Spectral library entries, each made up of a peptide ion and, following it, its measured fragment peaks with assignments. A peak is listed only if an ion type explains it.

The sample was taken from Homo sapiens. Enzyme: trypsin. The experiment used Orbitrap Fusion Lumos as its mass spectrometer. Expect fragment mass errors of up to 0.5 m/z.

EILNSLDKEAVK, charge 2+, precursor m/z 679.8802
129.0 181 y1-18
147.0 220 y1
215.1 999 a2
225.0 95 b2-18
228.1 123 y2-18
243.1 364 b2
246.1 79 y2
317.1 116 y3
356.2 67 b3
428.2 73 y4-18
446.1 127 y4
502.3 94 y9^2
539.2 69 b5-18
558.9 129 y10^2
574.2 186 y5
652.1 57 b6-18
689.3 160 y6
690.3 59 y6 13C
802.3 108 y7
889.2 222 y8
890.3 108 y8 13C
986.3 86 y9-17
1003.2 272 y9
1004.3 142 y9 13C
1116.3 156 y10
1117.4 99 y10 13C
Confidence in the match: 99%